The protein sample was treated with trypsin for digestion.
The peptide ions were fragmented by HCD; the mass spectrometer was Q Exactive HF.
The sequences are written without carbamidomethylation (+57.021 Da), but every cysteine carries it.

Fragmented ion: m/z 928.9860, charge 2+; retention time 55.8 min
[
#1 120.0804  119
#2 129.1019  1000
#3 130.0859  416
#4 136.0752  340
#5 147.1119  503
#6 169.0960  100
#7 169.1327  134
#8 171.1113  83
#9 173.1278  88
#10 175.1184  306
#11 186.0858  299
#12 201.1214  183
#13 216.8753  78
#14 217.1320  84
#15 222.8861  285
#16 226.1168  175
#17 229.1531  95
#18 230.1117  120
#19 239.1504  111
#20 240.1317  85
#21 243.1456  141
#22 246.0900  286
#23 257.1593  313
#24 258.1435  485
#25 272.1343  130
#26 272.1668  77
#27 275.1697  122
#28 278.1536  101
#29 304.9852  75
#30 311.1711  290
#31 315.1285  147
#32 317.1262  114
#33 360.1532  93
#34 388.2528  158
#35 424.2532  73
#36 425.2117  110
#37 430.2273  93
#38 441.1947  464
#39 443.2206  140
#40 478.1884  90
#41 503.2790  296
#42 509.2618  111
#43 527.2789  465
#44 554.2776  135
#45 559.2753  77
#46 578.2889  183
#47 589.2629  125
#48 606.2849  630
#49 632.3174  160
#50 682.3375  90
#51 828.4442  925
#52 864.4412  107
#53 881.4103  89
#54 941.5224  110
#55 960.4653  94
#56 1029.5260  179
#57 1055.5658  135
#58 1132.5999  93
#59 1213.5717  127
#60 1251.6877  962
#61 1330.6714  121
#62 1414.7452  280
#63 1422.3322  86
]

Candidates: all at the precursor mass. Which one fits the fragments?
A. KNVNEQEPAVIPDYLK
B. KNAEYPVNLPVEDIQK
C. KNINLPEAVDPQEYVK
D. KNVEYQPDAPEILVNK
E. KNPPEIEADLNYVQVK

Answer: B

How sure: confident, 99%
Marked peaks:
129.1019,y1-H2O
130.0859,y1-NH3
136.0752,immonium Y
147.1119,y1
186.0858,int(NA)
226.1168,b2-NH3
243.1456,b2
257.1593,y2-H2O
258.1435,y2-NH3
275.1697,y2
311.1711,int(PVN)
315.1285,int(NAE)
388.2528,y3
424.2532,int(PVNL)
425.2117,b4-H2O
441.1947,int(PVED)
443.2206,b4
478.1884,int(NAEY)
503.2790,y4
554.2776,int(PVEDI)
578.2889,a5
589.2629,b5-NH3
606.2849,b5
632.3174,y5
682.3375,int(PVEDIQ)
828.4442,y7
941.5224,y8
1029.5260,b9
1055.5658,y9
1251.6877,y11
1414.7452,y12